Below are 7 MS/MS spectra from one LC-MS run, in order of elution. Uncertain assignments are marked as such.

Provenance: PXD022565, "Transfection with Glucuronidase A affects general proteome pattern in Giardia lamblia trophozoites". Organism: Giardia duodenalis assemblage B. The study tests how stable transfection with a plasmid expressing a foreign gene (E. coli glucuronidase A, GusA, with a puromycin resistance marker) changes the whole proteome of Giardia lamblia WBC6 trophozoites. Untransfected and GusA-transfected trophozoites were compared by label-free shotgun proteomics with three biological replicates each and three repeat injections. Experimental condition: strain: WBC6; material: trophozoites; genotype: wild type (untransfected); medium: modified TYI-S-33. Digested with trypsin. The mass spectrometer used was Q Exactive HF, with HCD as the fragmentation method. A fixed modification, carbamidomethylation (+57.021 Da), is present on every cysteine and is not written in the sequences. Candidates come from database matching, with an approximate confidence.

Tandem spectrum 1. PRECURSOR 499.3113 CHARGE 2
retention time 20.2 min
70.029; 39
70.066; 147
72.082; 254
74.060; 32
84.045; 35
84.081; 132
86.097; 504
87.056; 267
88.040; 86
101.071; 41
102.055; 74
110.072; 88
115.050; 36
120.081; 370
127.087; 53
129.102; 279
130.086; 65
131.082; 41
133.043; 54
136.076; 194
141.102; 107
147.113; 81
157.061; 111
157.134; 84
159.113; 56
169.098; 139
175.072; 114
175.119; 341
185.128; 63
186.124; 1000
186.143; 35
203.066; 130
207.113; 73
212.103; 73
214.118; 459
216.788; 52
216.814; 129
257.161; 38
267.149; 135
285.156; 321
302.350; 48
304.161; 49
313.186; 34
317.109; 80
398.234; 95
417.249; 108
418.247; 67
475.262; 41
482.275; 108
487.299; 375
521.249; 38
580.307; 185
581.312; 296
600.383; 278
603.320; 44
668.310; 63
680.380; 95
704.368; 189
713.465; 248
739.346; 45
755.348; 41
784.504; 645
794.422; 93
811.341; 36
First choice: NVAIIPSKR, likely, 75%
Interpreted peaks: 175.119 = y1, 487.299 = y4, 600.383 = y5, 713.465 = y6, 784.504 = y7, 214.118 = b2, 285.156 = b3, 87.056 = a1, 186.124 = a2, 257.161 = a3, 157.134 = internal-AI-CO, 185.128 = internal-AI, 313.186 = internal-PSK, 70.066 = imm(P), 72.082 = imm(V), 84.081 = imm(K-NH3), 86.097 = imm(L/I)

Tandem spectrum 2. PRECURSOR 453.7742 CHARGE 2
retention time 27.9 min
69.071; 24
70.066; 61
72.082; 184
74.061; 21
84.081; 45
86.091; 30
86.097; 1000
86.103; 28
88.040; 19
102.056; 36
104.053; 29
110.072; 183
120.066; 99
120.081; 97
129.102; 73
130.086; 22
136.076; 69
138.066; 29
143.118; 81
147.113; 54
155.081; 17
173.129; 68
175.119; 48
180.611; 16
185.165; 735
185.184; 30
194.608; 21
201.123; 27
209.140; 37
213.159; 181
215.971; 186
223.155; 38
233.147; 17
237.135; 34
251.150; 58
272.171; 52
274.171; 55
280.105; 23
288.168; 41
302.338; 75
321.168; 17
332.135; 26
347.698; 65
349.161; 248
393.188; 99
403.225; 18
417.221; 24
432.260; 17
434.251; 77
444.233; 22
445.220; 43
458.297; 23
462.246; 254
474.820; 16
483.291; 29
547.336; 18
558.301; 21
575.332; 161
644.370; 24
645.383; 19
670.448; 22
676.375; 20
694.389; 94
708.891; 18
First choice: unassigned

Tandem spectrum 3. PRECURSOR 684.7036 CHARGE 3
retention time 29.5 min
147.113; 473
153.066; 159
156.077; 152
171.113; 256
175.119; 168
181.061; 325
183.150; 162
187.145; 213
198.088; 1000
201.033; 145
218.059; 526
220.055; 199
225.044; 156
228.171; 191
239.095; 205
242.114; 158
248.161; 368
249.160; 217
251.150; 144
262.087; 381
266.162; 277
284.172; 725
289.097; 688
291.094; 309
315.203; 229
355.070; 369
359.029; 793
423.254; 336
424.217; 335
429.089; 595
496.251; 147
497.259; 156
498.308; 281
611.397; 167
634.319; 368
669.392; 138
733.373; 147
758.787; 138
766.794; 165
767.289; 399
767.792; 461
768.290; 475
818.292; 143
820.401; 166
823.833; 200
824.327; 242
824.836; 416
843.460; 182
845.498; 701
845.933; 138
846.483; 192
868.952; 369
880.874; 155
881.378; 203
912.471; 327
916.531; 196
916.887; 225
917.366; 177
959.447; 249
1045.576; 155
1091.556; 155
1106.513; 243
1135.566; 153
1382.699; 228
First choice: no reliable match

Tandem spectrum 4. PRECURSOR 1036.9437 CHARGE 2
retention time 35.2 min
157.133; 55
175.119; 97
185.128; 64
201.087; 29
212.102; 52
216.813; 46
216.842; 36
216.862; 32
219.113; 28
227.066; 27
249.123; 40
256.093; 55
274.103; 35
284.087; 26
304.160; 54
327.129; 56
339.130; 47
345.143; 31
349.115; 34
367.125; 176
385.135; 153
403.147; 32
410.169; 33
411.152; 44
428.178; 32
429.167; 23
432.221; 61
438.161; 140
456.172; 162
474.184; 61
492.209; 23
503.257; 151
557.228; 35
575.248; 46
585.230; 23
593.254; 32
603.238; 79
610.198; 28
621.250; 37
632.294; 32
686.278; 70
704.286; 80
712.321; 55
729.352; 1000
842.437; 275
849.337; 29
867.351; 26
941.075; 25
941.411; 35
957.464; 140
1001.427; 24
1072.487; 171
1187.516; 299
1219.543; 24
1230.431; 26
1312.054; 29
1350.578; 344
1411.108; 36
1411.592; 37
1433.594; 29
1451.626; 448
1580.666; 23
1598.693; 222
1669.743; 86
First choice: unknown
A peptide near this m/z would explain some peaks: EDGTAFTYDDDIPEAQER (2+), giving 175.119 = y1, 304.160 = y2, 403.147 = b4, 432.221 = y3, 474.184 = b5, 503.257 = y4, 621.250 = b6, 729.352 = y6, 842.437 = y7, 957.464 = y8, 1072.487 = y9, 1187.516 = y10, 1350.578 = y11, 1451.626 = y12, 1598.693 = y13, 1669.743 = y14

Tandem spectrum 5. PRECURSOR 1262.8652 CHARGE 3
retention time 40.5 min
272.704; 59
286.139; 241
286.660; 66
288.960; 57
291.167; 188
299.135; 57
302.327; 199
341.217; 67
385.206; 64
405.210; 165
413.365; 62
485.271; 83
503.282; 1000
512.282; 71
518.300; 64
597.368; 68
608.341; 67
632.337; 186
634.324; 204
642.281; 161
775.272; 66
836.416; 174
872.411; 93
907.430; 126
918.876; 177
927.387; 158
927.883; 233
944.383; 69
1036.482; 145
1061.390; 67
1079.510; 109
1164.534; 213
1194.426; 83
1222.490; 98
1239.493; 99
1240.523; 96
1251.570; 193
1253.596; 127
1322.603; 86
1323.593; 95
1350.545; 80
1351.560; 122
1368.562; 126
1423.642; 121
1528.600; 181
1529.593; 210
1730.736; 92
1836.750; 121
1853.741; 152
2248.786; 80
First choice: no confident match

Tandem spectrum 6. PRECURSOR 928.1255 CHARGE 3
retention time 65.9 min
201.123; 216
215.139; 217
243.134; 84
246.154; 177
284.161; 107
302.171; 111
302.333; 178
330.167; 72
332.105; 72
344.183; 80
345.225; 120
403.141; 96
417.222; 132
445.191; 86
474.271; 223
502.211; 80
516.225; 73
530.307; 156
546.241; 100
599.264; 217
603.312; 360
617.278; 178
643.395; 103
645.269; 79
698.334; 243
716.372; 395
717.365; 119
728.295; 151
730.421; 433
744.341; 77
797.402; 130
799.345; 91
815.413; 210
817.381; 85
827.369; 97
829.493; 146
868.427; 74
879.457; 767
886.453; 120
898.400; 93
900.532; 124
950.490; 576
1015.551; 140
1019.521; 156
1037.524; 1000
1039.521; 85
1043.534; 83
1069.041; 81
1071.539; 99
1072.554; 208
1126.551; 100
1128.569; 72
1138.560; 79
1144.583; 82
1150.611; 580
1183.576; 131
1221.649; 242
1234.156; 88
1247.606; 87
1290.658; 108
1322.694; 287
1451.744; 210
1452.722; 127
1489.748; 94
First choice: unidentified

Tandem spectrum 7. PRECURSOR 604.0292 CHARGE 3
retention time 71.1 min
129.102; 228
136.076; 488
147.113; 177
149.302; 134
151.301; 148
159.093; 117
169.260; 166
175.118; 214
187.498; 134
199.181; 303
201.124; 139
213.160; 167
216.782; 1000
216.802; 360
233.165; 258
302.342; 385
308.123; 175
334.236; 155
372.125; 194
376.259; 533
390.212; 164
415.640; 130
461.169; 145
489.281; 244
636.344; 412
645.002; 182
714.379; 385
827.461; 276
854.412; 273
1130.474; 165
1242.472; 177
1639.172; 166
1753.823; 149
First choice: not identified